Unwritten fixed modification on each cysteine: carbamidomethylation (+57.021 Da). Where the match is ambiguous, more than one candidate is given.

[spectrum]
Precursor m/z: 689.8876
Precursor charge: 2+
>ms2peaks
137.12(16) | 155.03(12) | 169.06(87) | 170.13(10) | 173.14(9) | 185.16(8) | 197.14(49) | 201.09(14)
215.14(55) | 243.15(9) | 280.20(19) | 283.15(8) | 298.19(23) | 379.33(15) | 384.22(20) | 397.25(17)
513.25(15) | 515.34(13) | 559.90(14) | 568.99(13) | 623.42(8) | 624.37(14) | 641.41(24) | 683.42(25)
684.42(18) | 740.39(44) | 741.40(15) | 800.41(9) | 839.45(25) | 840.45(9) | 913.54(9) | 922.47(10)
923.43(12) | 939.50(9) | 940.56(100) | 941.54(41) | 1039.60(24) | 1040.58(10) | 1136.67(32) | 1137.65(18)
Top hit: EIPVTVVQETQK(+8.01) (99%)
Theoretical neutral mass: 1377.7595 Da
Mass error: +0.8 ppm
Explained intensity: 59%
From protein: Sentrin-specific protease 1 (SENP1, Q9P0U3)
Taxon: Homo sapiens
Residues whose order the peaks leave open: E1-I2
Assignments:
940.56  y8+
215.14  a2+
740.39  y6+
941.54  y8+ iso1
1136.67  y10+
839.45  y7+
1039.60  y9+
641.41  y5+
384.22  y3+
1137.65  y10+ iso1
137.12  y1-H2O+
741.40  y6+ iso1
513.25  y4+
624.37  y5-NH3+
568.99  y10++
155.03  y1+
922.47  y8-H2O+
1040.58  y9+ iso1
243.15  b2+
840.45  y7+ iso1
283.15  y2+
623.42  y5-H2O+

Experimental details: Sample origin: Homo sapiens. Instrument = Orbitrap Fusion. Expect fragment mass errors of up to 0.5 m/z.